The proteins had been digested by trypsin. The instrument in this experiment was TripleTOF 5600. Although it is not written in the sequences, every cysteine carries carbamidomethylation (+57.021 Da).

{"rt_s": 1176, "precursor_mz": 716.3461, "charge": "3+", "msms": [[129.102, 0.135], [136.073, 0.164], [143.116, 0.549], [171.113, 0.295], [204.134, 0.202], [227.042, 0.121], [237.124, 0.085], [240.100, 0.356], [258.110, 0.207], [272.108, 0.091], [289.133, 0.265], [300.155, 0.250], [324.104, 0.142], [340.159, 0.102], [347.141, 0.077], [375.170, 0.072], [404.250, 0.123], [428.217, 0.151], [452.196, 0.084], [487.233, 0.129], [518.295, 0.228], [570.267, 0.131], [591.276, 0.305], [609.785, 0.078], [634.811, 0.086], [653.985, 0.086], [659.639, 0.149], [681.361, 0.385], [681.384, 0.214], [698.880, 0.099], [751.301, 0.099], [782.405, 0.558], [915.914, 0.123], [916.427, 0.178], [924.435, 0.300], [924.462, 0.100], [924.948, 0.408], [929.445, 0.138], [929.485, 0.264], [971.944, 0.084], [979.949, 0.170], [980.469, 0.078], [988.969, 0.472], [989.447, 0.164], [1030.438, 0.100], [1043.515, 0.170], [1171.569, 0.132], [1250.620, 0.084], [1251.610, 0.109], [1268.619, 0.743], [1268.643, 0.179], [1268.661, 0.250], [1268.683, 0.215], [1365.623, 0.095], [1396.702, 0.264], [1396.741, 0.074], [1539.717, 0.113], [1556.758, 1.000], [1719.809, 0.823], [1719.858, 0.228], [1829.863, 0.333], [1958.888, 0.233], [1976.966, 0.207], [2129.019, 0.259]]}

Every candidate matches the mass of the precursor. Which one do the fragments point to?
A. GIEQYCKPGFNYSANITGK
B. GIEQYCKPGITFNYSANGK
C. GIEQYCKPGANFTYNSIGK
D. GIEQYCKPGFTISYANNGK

Answer: C (GIEQYCKPGANFTYNSIGK). Count the b and y ions that match: 14 for A, 15 for B, 23 for C and 15 for D.

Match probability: 0.99
Assignments: 204.134 [y(2)], 404.250 [y(4)], 518.295 [y(5)], 681.361 [y(6)], 782.405 [y(7)], 929.485 [y(8)], 1043.515 [y(9)], 1171.569 [y(11)], 1268.619 [y(12)], 634.811 [y(12)^2+], 1396.741 [y(13)], 1556.758 [y(14)], 1719.809 [y(15)], 924.435 [y(16)^2+], 988.969 [y(17)^2+], 659.639 [y(17)^3+], 171.113 [b(2)], 300.155 [b(3)], 428.217 [b(4)], 591.276 [b(5)], 751.301 [b(6)], 609.785 [b(11)^2+], 1365.623 [b(12)], 915.914 [b(16)^2+], 129.102 [y(1)-H2O], 1250.620 [y(12)-H2O], 1251.610 [y(12)-NH3], 1539.717 [y(14)-NH3], 1829.863 [y(16)-H2O], 1958.888 [y(17)-H2O], 979.949 [y(17)-H2O^2+], 143.116 [a(2)], 240.100 [internal EQ-H2O], 258.110 [internal EQ], 289.133 [internal CK], 324.104 [internal YC], 340.159 [internal PGAN], 452.196 [internal YCK], 487.233 [internal PGANF], 136.073 [Y immonium]